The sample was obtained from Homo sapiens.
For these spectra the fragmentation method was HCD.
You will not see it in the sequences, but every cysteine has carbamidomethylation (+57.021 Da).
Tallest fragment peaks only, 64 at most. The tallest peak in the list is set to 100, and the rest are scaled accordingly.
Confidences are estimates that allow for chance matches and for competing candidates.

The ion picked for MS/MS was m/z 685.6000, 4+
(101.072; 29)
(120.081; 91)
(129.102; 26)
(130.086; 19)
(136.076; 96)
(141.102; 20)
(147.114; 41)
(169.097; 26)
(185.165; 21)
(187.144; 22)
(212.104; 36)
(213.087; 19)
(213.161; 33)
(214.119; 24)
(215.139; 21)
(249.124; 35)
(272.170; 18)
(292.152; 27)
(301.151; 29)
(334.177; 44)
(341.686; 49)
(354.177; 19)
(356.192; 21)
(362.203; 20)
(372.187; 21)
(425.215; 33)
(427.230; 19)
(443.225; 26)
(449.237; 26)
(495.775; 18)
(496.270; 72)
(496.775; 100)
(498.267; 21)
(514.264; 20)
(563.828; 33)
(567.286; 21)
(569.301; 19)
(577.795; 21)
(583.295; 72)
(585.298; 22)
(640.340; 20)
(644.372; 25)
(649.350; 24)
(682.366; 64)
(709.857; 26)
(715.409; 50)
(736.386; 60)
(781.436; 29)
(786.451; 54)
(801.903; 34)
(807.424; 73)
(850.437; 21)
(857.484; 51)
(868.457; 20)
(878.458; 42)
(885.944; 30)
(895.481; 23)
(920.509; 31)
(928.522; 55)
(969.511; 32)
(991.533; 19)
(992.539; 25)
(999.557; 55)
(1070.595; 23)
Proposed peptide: RTPNNVVSTPAPSPDASQLASSLSSQK, 99%
PTMs: none
Theoretical neutral mass: 2738.3835 Da
Precursor mass error: -4.6 ppm
Matched intensity: 36%
Backbone bonds with an ion: 14 of 26
Protein: LIM domain only protein 7 (LMO7, Q8WWI1)
Protein positions: 948-974
Species: Homo sapiens
Ions assigned:
mz,ion
101.07,Q immonium
129.10,y1-18
130.09,y1-17
147.11,y1
292.15,b5^2
341.69,b6^2
362.20,y3
425.22,internal-PNNV
427.23,internal-NNVV
449.24,y4
569.30,b11^2
583.30,b5
649.35,y6
682.37,b6
709.86,y14^2
736.39,y7
781.44,b7
801.90,y16^2
807.42,y8
868.46,b8
885.94,y18^2
920.51,y9
969.51,b9